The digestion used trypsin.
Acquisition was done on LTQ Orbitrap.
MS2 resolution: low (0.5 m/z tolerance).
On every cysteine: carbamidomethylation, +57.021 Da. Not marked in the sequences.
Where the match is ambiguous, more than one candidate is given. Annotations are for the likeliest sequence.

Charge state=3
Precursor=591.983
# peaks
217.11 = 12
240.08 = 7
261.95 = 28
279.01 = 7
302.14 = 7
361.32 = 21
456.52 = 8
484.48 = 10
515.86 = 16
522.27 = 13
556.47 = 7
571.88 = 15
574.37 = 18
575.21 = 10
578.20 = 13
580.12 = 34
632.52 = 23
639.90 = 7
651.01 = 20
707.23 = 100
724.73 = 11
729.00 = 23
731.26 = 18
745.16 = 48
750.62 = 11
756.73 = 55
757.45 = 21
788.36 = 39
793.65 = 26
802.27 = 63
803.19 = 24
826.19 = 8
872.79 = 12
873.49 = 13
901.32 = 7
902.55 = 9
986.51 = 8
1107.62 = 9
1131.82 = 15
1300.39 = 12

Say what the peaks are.
261.95	y2+ +SR
361.32	y3+ +V
302.14	y5++ +EL
731.26	y6+ +Q
788.36	y7+ +G
901.32	y8+ +L
571.88	y10++ +LQ
729.00	y14++
802.27	y15++ +F
745.16	b8+
873.49	b9+ +Q
986.51	b10+ +L
522.27	b11++ +G
1300.39	b13+ +QE
651.01	b13++
707.23	b14++ +L
756.73	b15++ +V

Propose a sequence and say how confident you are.
AVFGDAALQLGQELVSR [99%]